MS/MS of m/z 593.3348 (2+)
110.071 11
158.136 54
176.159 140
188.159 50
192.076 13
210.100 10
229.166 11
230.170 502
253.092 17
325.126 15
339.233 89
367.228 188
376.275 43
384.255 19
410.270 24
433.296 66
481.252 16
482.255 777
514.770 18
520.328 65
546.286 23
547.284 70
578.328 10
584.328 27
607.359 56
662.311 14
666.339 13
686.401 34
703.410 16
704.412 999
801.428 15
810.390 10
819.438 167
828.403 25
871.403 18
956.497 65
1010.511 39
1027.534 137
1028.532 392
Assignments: 110.071 immonium H | 230.170 intact tag | 339.233 a1 | 367.228 b1 | 376.275 y1 | 433.296 y2 | 482.255 b2 | 520.328 y3 | 584.328 p-H2O++ | 607.359 y4 | 666.339 b4 | 686.401 y5-H2O | 704.412 y5 | 801.428 y6-H2O | 810.390 b6 | 819.438 y6
Top hit: (+229.16)-HDPSSGK(+229.16)
Probability: 99%
Mods: a TMT 6/10/11-plex tag on the N-terminus and a TMT 6/10/11-plex tag on K7
Chemical formula: C45[13C]8H86N12[15N]2O16
Monoisotopic mass: 1184.6555 Da
Matched intensity: 72%
Cleavages seen: 6 of 6
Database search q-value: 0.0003
Protein match: Uncharacterized protein (NEMVEDRAFT_v1g212, A7SBZ1)
Location: 31-37
Precursor neutral mass: 1184.655 Da
Residues whose order the peaks leave open: none

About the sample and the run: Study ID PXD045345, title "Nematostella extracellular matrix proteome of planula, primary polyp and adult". Taxon: Nematostella vectensis. Experimental condition: material: decellularized mesoglea (extracellular matrix). Proteolysis: trypsin. Measurements were performed with Q Exactive as the instrument.